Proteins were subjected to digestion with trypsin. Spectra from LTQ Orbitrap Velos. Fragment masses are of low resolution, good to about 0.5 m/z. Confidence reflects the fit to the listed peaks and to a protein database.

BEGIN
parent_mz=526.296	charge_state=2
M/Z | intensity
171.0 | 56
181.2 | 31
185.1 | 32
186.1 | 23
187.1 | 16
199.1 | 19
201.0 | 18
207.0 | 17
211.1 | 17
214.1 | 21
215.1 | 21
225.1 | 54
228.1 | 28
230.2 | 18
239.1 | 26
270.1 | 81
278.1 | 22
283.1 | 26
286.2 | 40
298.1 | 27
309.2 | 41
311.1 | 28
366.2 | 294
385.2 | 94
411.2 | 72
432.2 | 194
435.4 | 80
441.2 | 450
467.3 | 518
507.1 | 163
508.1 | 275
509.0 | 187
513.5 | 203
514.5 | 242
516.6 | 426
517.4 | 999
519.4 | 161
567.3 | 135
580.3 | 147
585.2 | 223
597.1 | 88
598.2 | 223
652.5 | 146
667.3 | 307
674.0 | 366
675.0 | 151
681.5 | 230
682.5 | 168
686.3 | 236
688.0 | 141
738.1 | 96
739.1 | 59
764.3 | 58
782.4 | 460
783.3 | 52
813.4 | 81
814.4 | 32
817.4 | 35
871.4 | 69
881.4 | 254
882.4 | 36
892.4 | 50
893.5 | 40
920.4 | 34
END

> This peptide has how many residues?
The peptide has 10 residues.

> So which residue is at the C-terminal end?
Arginine [R].

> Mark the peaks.
181.2 -> y1 +R(+6) | 309.2 -> y2 +Q | 366.2 -> y3 +G | 467.3 -> y4 +T | 580.3 -> y5 +I | 667.3 -> y6 +S | 782.4 -> y7 +D | 881.4 -> y8 +V | 441.2 -> y8 2+ | 171.0 -> b2 +GI | 270.1 -> b3 +V | 385.2 -> b4 +D | 585.2 -> b6 +SI | 686.3 -> b7 +T | 871.4 -> b9 +GQ | 764.3 -> y7-H2O | 432.2 -> y8-H2O 2+ | 567.3 -> b6-H2O | 517.4 -> prec-H2O 2+ | 783.3 -> y7 iso1 | 882.4 -> y8 iso1

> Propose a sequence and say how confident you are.
GIVDSITGQR(+6)
Assignment confidence: confident

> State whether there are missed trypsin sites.
Missed cleavages: none.